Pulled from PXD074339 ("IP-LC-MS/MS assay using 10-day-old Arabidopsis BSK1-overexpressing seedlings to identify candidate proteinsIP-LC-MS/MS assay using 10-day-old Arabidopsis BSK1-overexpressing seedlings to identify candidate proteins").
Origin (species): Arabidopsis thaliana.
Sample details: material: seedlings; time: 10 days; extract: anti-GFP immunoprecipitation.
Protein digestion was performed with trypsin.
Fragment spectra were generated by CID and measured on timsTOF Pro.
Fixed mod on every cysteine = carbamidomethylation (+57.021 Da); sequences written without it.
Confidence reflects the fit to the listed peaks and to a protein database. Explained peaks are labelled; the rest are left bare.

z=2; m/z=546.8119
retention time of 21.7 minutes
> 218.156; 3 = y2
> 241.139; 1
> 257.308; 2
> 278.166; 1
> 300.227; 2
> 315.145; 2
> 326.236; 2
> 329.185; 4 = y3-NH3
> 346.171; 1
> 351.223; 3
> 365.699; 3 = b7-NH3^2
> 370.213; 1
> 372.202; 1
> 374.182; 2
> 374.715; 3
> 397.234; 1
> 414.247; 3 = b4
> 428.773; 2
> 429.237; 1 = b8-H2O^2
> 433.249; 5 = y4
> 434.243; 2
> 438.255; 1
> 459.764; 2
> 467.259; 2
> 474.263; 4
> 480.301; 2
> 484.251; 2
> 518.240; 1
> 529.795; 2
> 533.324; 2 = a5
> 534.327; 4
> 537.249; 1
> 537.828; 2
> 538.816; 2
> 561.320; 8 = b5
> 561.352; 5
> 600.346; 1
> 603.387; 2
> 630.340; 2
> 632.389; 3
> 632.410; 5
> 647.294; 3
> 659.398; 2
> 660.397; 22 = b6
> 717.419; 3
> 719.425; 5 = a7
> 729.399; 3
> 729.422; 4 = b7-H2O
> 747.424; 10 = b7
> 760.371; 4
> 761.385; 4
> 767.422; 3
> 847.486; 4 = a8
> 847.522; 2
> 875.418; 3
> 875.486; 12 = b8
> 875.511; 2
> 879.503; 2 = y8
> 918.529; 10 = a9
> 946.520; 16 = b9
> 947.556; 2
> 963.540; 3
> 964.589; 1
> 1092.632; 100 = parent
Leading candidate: GRLSFVSQAK - near certain
Modifications: none
Molecular formula: C48H81N15O14
Calculated monoisotopic mass: 1091.6087 Da
Bonds covered: 7 of 9
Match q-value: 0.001
Precursor neutral mass: 1091.609 Da
Stretches of unproven order: G1-R2, L3-S4